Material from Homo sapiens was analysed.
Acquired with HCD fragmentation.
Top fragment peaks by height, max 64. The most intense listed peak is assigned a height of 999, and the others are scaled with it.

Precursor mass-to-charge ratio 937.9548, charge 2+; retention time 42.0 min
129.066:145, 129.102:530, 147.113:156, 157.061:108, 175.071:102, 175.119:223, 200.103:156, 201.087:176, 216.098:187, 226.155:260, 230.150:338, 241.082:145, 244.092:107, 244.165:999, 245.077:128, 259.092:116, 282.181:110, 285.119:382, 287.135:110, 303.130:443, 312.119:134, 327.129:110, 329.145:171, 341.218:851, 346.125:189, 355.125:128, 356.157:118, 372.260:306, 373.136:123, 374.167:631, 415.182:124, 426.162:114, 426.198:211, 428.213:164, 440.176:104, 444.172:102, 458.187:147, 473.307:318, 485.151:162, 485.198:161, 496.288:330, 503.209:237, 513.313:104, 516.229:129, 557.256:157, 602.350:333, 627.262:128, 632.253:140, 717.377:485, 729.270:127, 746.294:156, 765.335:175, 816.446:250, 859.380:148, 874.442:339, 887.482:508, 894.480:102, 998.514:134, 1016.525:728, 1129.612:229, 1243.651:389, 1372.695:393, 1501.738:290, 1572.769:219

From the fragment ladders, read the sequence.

In neutral form, the 2+ precursor at m/z 937.9548 has a mass of 1873.895 Da.

For the y series, read from the C-terminus and start from water plus a proton (19.018):
y1 147.113: +128.095 = K
y2 244.165: +97.052 = P
y3 372.260: +128.095 = K
y4 473.307: +101.047 = T
y5 602.350: +129.043 = E
y6 717.377: +115.027 = D
y7 816.446: +99.069 = V
y8 887.482: +71.036 = A
y9 1016.525: +129.043 = E
y10 1129.612: +113.087 = L/I
y11 1243.651: +114.039 = N
y12 1372.695: +129.044 = E
y13 1501.738: +129.043 = E
y14 1572.769: +71.031 = A
Intact peptide (MH+) less the final y ion: 302.13 = a stretch of undetermined residues

We read the b series from the N-terminus, starting from a proton (1.007):
b2 175.071: +174.064 = possibly S + S
b3 303.130: +128.059 = Q
b4 374.167: +71.037 = A
b5 503.209: +129.042 = E
b6 632.253: +129.044 = E
b7 746.294: +114.041 = N
b8 859.380: +113.086 = L/I

The steps fix (174.064 Da)QAEENLEAVDETKPK, where a mass stands for residues that they leave open. Leu and Ile weigh the same, so both are written L.

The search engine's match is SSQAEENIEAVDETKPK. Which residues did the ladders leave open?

SS weighs 174.064, for the gap of 174.064.
Peptide mass: 1873.891 Da (calculated).

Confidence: secure, 99%
Labelled peaks: 244.17 y2, 1016.53 y9, 374.17 b4, 129.10 y1-18, 887.48 y8, 717.38 y6, 303.13 b3, 1372.70 y12, 1243.65 y11, 285.12 b3-18, 230.15 int TK, 602.35 y5, 473.31 y4, 372.26 y3, 1501.74 y13, 226.16 y2-18, 816.45 y7, 503.21 b5, 1129.61 y10, 1572.77 y14, 346.13 int DET, 216.10 int SQ, 201.09 int AE, 329.15 int QAE, 428.21 int NIEA, 485.20 b5-18, 147.11 y1, 746.29 b7, 200.10 int QA, 859.38 b8, 458.19 int QAEE, 241.08 int EE-18, 632.25 b6, 998.51 y9-18, 355.13 int EEN-18, 245.08 int DE, 729.27 b7-17, 415.18 int EAVD, 373.14 int EEN, 356.16 b4-18, 259.09 int EE, 287.14 int SQA, 157.06 b2-18, 244.09 int EN, 444.17 int AEEN, 175.07 b2